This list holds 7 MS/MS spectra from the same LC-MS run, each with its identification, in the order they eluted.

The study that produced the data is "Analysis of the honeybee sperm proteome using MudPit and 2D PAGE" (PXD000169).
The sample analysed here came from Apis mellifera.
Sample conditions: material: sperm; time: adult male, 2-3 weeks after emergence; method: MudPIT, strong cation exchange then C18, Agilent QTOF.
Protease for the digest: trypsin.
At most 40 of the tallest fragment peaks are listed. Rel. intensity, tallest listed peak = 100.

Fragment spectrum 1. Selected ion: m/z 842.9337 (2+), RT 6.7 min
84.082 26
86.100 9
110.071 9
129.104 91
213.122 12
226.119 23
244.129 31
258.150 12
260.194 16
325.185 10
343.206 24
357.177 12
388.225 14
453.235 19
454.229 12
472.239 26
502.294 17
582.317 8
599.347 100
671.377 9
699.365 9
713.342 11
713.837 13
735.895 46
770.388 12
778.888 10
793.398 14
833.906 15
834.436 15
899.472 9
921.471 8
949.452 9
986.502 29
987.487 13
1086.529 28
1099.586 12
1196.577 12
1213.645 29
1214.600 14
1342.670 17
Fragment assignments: 260.19 [y2 +LK]; 502.29 [y4 +NQ]; 599.35 [y5 +P]; 899.47 [y7 +YH]; 986.50 [y8 +S]; 1099.59 [y9 +I]; 1213.65 [y11 +GG]; 1342.67 [y12 +E]; 735.90 [y13++ +K]; 793.40 [y14++ +D]; 472.24 [b4]; 699.37 [b7 +GGI]; 949.45 [b9 +SY]; 1086.53 [b10 +H]; 713.34 [b13++ +PNQ]; 129.10 [y1-H2O]; 582.32 [y5-NH3]; 1196.58 [y11-NH3]; 325.19 [b3-H2O]; 454.23 [b4-H2O]; 671.38 [a7]; 921.47 [a9]; 834.44 [precursor-NH3++]; 244.13 [internal DK]; 357.18 [internal EGGI]; 84.08 [immonium K-NH3]; 110.07 [immonium H]; 713.84 [b13++ isotope]
ID: VDKEGGISYHPNQLK - 99%
Mods: none
Chemical formula: C74H117N21O24
Matched intensity: 78%
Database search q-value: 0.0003
Species: Apis mellifera
Neutral mass: 1683.853 Da

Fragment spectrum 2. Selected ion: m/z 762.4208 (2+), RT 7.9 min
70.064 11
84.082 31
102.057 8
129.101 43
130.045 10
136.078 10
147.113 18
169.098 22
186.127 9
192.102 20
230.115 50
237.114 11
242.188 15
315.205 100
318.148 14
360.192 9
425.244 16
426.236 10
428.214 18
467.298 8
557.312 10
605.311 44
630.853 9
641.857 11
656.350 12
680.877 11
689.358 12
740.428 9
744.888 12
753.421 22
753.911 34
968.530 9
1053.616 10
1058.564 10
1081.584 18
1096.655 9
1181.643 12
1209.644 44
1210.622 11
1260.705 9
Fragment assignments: 147.11 [y1 +K]; 315.21 [y3 +PA]; 680.88 [y12++]; 968.53 [b8]; 1081.58 [b9 +I]; 1209.64 [b10 +Q]; 605.31 [b10++]; 689.36 [b12++ +PA]; 129.10 [y1-H2O]; 426.24 [y4-NH3]; 1058.56 [y9-NH3]; 318.15 [b3-H2O]; 237.11 [a2]; 1181.64 [a10]; 753.42 [precursor-H2O++]; 753.91 [precursor-NH3++]; 169.10 [internal PA]; 70.06 [immonium P]; 84.08 [immonium K-NH3]; 102.06 [immonium E]; 136.08 [immonium Y]
ID: YTAIERPHIQPAK - 90%
Mods: none
Chemical formula: C69H110N20O19
Matched intensity: 66%
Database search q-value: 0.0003
Species: Apis mellifera
Neutral mass: 1522.827 Da

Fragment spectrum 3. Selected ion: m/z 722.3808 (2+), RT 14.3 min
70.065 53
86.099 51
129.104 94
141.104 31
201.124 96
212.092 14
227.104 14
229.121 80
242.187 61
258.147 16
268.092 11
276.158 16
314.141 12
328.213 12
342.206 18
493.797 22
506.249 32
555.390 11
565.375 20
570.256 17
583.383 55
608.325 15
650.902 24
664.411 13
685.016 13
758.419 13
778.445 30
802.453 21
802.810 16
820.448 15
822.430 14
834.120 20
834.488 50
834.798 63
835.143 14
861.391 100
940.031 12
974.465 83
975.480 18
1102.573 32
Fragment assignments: 276.16 [y2 +EK]; 506.25 [y4 +TE]; 861.39 [y7 +PEE]; 974.47 [y8 +L]; 1102.57 [y9 +K]; 608.33 [y10++ +L]; 229.12 [b2 +DI]; 342.21 [b3 +L]; 583.38 [b5 +KL]; 129.10 [y1-H2O]; 258.15 [y2-H2O]; 565.38 [b5-H2O]; 201.12 [a2]; 555.39 [a5]; 227.10 [internal PE]; 242.19 [internal LK]; 70.07 [immonium P]; 86.10 [immonium L/I]; 975.48 [y8 isotope]
ID: DILKLPEETEEK - 99%
Mods: none
Chemical formula: C63H106N14O24
Matched intensity: 66%
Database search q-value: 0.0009
Species: Apis mellifera
Neutral mass: 1442.747 Da

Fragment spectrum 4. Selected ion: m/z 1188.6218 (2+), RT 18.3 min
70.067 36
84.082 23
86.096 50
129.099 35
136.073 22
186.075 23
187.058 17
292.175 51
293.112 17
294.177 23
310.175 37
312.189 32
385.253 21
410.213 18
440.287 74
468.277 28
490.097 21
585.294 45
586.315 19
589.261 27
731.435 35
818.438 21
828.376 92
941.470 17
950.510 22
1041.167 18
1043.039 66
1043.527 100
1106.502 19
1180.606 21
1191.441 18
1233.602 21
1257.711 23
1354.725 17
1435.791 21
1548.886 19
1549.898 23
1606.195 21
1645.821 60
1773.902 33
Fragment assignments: 310.18 [y2 +YK]; 828.38 [y6]; 941.47 [y7 +I]; 1233.60 [y9 +EY]; 1645.82 [y13]; 1773.90 [y14 +K]; 1043.04 [y17++ +PTI]; 292.18 [b2 +YK]; 731.44 [b6]; 1435.79 [b12]; 1548.89 [b13 +I]; 586.32 [b5-NH3]; 293.11 [internal EY]; 312.19 [internal PTI]; 440.29 [internal KPTI]; 70.07 [immonium P]; 84.08 [immonium K-NH3]; 86.10 [immonium L/I]; 136.07 [immonium Y]; 1043.53 [y17++ isotope]; 1549.90 [b13 isotope]
ID: YKPTIKPTTIEYIPYEEYK - 90%
Mods: none
Chemical formula: C114H170N22O33
Matched intensity: 66%
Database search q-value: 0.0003
Species: Apis mellifera
Neutral mass: 2375.229 Da

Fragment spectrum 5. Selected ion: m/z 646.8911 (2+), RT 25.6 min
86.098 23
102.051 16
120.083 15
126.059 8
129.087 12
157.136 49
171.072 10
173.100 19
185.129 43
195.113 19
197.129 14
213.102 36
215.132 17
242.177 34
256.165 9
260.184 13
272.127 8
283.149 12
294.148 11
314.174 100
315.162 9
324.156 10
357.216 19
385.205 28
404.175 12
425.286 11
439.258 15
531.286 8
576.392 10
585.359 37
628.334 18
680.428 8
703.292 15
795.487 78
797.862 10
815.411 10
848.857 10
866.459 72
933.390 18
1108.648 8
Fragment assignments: 585.36 [y5]; 795.49 [y7 +PL]; 1108.65 [y10 +ELA]; 185.13 [b2 +LA]; 314.17 [b3 +E]; 680.43 [y6-H2O]; 157.14 [a2]; 385.21 [internal AELA]; 439.26 [internal LPDI]; 86.10 [immonium L/I]
ID: LAELAPLPDILK - 90%
Mods: none
Chemical formula: C61H105N13O17
Matched intensity: 44%
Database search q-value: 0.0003
Species: Apis mellifera
Neutral mass: 1291.768 Da

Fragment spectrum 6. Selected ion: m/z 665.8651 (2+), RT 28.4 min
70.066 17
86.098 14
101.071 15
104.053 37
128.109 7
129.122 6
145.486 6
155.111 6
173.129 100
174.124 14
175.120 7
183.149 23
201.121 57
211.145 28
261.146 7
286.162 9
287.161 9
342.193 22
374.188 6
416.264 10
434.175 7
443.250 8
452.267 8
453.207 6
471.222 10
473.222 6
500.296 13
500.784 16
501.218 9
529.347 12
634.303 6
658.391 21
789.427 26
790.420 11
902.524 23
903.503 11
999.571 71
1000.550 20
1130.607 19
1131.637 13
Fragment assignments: 175.12 [y1 +R]; 416.26 [y3 +IQ]; 529.35 [y4 +I]; 658.39 [y5 +E]; 789.43 [y6 +M]; 902.52 [y7 +L]; 999.57 [y8 +P]; 500.30 [y8++]; 1130.61 [y9 +M]; 201.12 [b2 +TV]; 443.25 [y7-NH3++]; 173.13 [a2]; 183.15 [internal PL-CO]; 211.15 [internal PL]; 471.22 [internal PLME]; 473.22 [internal MPLM]; 70.07 [immonium P]; 86.10 [immonium L/I]; 101.07 [immonium Q]; 104.05 [immonium M]; 790.42 [y6 isotope]
ID: TVMPLMEIIQR - 99%
Mods: none
Chemical formula: C58H103N15O16S2
Matched intensity: 74%
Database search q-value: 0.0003
Species: Apis mellifera
Neutral mass: 1329.716 Da

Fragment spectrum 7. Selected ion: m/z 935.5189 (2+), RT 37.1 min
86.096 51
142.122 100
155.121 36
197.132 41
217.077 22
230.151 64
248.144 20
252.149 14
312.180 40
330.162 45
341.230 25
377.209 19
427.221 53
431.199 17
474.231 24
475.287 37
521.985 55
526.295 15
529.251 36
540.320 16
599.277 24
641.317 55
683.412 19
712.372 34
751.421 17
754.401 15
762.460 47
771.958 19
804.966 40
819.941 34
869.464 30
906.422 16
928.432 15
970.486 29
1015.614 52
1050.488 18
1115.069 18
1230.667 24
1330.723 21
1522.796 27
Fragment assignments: 475.29 [y4]; 1015.61 [y8]; 1330.72 [y11 +TDV]; 330.16 [b3 +ITD]; 427.22 [b4 +P]; 540.32 [b5 +L]; 230.15 [y2-H2O]; 819.94 [y14-NH3++]; 197.13 [b2-H2O]; 526.30 [internal PLTDV]; 712.37 [internal PLTDVW]; 86.10 [immonium L/I]
ID: ITDPLTDVWQIINITK - 90%
Mods: none
Chemical formula: C86H140N20O26
Matched intensity: 36%
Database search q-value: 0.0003
Species: Apis mellifera
Neutral mass: 1869.023 Da